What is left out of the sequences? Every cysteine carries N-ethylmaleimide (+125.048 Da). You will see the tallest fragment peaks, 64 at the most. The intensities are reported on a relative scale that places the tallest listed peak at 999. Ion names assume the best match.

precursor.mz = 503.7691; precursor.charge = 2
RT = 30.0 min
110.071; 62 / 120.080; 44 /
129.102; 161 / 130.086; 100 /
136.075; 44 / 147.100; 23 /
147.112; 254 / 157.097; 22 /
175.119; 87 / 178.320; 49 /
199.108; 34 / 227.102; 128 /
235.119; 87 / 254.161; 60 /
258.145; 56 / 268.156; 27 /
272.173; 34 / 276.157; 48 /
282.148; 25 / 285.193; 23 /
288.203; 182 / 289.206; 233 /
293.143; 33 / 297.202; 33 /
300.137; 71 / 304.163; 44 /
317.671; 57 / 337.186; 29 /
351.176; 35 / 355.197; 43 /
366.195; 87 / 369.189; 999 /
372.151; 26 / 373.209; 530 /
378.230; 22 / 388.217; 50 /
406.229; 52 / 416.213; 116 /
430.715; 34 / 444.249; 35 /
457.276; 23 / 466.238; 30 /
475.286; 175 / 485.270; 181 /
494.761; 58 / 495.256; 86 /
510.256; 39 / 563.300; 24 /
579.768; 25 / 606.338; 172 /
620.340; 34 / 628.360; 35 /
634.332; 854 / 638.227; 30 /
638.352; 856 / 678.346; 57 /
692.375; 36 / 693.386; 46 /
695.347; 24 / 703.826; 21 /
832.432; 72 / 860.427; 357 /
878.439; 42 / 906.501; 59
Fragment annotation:
147.112,y(1) +K
276.157,y(2) +E
373.209,y(3) +P
444.249,y(4) +A
638.352,y(6) +PP
254.161,b(2) +PR
369.189,b(3) +D
466.238,b(4) +P
563.300,b(5) +P
282.148,b(5)(2+)
634.332,b(6) +A
317.671,b(6)(2+)
366.195,b(7)(2+) +P
860.427,b(8) +E
430.715,b(8)(2+)
129.102,y(1)-H2O
130.086,y(1)-NH3
258.145,y(2)-H2O
355.197,y(3)-H2O
620.340,y(6)-H2O
351.176,b(3)-H2O
606.338,a(6)
832.432,a(8)
494.761,p-H2O(2+)
495.256,p-NH3(2+)
199.108,internal PE-CO
227.102,internal PE
Peptide call: PRDPPAPEK (0.99)
PTMs: none
Formula: C44H71N13O14
Precursor error: -0.7 ppm
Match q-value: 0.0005
Measured neutral mass: 1005.524 Da
Termini: one end was not made by the enzyme

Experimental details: The study covers Yarrowia lipolytica and Rhodotorula toruloides. Sample conditions: strain: IFO0880; material: cells; method: label-free data-dependent acquisition, Orbitrap Fusion Lumos. Peptides were produced with trypsin as the protease. The fragmentation method was HCD.